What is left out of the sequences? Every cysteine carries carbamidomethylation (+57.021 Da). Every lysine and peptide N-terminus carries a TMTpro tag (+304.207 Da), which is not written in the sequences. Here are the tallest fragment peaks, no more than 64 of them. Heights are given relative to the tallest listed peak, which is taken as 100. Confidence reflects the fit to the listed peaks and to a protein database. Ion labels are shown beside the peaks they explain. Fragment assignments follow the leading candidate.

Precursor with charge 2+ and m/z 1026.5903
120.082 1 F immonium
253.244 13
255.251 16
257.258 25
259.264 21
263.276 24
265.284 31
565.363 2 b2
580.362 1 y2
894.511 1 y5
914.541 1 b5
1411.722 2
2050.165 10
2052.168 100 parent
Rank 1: LFYSVLMSNIEK (prob. 0.90)
Calculated mass: 2051.1622 Da
Error: +1.9 ppm
Matched intensity: 43%
Bond coverage: 4 of 11

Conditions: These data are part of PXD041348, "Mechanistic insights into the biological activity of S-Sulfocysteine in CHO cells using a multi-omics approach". Origin (species): Cricetulus griseus. Sample details: run type: fraction series; strain: CHO-K1 GS; material: cells; extract: tryptic peptides, high pH reversed-phase fraction; fraction: fraction 4. The protein sample was treated with trypsin for digestion. The mass spectrometer was timsTOF Pro.